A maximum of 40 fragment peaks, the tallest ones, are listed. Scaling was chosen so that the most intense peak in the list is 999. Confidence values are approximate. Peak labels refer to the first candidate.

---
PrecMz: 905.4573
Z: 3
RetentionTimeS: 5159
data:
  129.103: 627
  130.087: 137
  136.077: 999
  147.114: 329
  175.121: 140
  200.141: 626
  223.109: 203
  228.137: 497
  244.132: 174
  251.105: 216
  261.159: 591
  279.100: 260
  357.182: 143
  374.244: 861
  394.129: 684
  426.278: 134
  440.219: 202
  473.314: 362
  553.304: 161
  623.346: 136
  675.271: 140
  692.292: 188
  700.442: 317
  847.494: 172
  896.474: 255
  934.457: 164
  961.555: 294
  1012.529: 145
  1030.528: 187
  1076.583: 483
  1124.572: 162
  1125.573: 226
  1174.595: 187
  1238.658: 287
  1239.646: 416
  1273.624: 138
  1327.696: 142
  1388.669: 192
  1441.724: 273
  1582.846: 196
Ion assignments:
147.114: y1 +K
261.159: y2 +N
374.244: y3 +L
473.314: y4 +V
700.442: y6 +NL
961.555: y8 +NF
1076.583: y9 +D
1239.646: y10 +Y
1441.724: y12 +DS
279.100: b2 +YD
394.129: b3 +D
692.292: b6 +LNA
1030.528: b9 +KPL
1174.595: b11 +SG
1388.669: b13 +VD
129.103: y1-H2O
130.087: y1-NH3
244.132: y2-NH3
675.271: b6-NH3
1012.529: b9-H2O
251.105: a2
200.141: internal AK
228.137: internal LN
426.278: internal KPLS
136.077: imm Y
Plausible peptides:
1) YDDLNAKPLSGVDSYDNFNLVLNK | secure, 99%
Monoisotopic mass: 2713.3235 Da
Mass error: +9.8 ppm
Cleavages seen: 15 of 23
Residues the ladder does not order: Y1-D2, L4-A6, K7-L9, S10-G11, N17-F18, N19-L20

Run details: For digestion, trypsin was used. Spectra were recorded on Orbitrap Fusion using HCD fragmentation.